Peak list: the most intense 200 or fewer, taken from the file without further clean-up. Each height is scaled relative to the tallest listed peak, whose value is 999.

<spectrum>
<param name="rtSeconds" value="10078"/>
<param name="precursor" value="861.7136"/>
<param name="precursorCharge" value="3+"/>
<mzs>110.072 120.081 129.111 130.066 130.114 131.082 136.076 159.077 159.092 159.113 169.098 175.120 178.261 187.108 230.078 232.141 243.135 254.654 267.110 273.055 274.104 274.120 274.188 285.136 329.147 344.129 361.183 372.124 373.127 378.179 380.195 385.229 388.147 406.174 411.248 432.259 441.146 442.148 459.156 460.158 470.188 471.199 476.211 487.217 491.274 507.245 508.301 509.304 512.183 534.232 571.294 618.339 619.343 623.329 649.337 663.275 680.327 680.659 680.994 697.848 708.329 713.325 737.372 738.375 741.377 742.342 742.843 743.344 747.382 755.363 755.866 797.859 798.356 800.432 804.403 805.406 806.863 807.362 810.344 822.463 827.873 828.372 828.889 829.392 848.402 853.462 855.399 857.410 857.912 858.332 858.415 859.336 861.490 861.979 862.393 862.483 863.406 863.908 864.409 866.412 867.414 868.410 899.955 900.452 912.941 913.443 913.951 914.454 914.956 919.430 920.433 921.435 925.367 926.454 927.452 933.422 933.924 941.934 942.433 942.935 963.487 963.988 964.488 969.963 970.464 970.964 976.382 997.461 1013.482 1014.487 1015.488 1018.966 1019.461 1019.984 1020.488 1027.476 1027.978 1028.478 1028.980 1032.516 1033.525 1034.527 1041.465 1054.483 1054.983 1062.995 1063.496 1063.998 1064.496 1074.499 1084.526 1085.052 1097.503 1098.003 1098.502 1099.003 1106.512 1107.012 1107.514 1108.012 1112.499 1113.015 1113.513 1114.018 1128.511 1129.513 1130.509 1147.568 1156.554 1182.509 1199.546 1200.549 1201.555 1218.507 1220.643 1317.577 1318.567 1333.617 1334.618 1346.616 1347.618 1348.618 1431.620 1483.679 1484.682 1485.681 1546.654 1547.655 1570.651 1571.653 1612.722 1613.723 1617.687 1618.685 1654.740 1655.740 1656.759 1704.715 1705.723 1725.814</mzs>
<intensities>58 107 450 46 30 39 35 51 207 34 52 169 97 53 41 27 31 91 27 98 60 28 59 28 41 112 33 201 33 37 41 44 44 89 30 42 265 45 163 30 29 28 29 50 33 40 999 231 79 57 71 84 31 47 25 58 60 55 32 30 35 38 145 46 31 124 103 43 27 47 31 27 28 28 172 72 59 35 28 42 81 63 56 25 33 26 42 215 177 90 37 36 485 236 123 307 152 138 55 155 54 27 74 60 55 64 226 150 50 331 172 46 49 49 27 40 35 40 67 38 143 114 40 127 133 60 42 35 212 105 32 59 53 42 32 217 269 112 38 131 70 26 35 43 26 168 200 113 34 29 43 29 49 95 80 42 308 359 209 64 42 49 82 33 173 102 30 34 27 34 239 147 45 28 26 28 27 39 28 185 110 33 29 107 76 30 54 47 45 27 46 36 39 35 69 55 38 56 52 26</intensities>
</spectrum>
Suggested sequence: C[Pyro-carbamidomethyl]EVSADNVLEHFADFENDPHVR, probability 75%
Fragment annotation: 508.301 is y4, 1107.012 is y19(2+) isotope, 1106.512 is y19(2+), 1027.978 is y17(2+) isotope, 441.146 is b4-H2O, 1199.546 is y10, 509.304 is y4 isotope, 1027.476 is y17(2+), 1013.482 is y8, 1107.514 is y19(2+) 2nd isotope, 372.124 is b3, 1063.496 is y18(2+) isotope, 1346.616 is y11, 1128.511 is y9, 175.120 is y1, 1062.995 is y18(2+), 459.156 is b4, 866.412 is y7, 863.406 is y14(2+), 1200.549 is y10 isotope, 737.372 is y6, 863.908 is y14(2+) isotope, 970.464 is y16(2+) isotope, 969.963 is y16(2+), 742.342 is y12(2+), 1063.998 is y18(2+) 2nd isotope, 344.129 is a3, 1028.478 is y17(2+) 2nd isotope, 1347.618 is y11 isotope, 120.081 is imm. F, 1483.679 is y12, 1014.487 is y8 isotope, 742.843 is y12(2+) isotope, 1129.513 is y9 isotope, 273.055 is b2, 1098.003 is y19-NH3(2+), 254.654 is y4(2+), 858.332 is b8, 1098.502 is y19-NH3(2+) isotope, 512.183 is b5-H2O, 1484.682 is y12 isotope, 913.443 is y15(2+) isotope, 1108.012 is y19(2+) 3rd isotope, 274.104 is internal SAD, 970.964 is y16(2+) 2nd isotope, 1018.966 is y17-NH3(2+), 274.188 is y2, 806.863 is y13(2+), 110.072 is imm. H, 912.941 is y15(2+), 864.409 is y14(2+) 2nd isotope, 867.414 is y7 isotope, 187.108 is internal VS, 1019.461 is y17-NH3(2+) isotope, 169.098 is internal VS-H2O, 159.077 is internal SA, 1097.503 is y19-H2O(2+), 623.329 is y5, 1612.722 is y13, 738.375 is y6 isotope, 1570.651 is b14, 442.148 is b4-H2O isotope, 1201.555 is y10 2nd isotope, 388.147 is internal SADN, 743.344 is y12(2+) 2nd isotope, 1054.483 is y18-NH3(2+), 1099.003 is y19-NH3(2+) 2nd isotope, 230.078 is internal DN, 329.147 is internal DNV, 380.195 is internal LEH, 507.245 is y8(2+), 131.082 is internal SA-CO, 1028.980 is y17(2+) 3rd isotope, 1613.723 is y13 isotope, 859.336 is b8 isotope, 807.362 is y13(2+) isotope, 1064.496 is y18(2+) 3rd isotope, 159.113 is internal VS-CO, 491.274 is y4-NH3, 848.402 is y7-H2O, 1348.618 is y11 2nd isotope, 373.127 is b3 isotope, 1015.488 is y8 2nd isotope, 243.135 is internal LE, 1130.509 is y9 2nd isotope, 1485.681 is y12 2nd isotope, 460.158 is b4 isotope, 411.248 is y3, 285.136 is internal HF, 798.356 is y13-H2O(2+) isotope, 471.199 is internal HFAD, 267.110 is internal EH, 868.410 is y7 2nd isotope, 1571.653 is b14 isotope, 797.859 is y13-H2O(2+), 1054.983 is y18-NH3(2+) isotope, 1725.814 is y14

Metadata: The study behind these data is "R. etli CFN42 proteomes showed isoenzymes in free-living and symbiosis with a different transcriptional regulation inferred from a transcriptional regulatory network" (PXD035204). Sample from Rhizobium etli CFN 42. Sample conditions: strain: CFN42; material: free-living cells; setting: free-living culture; time: 6 h growth; medium: minimal medium with ammonium chloride and succinate. The sample was digested using trypsin. Spectra from LTQ, fragmentation method HCD.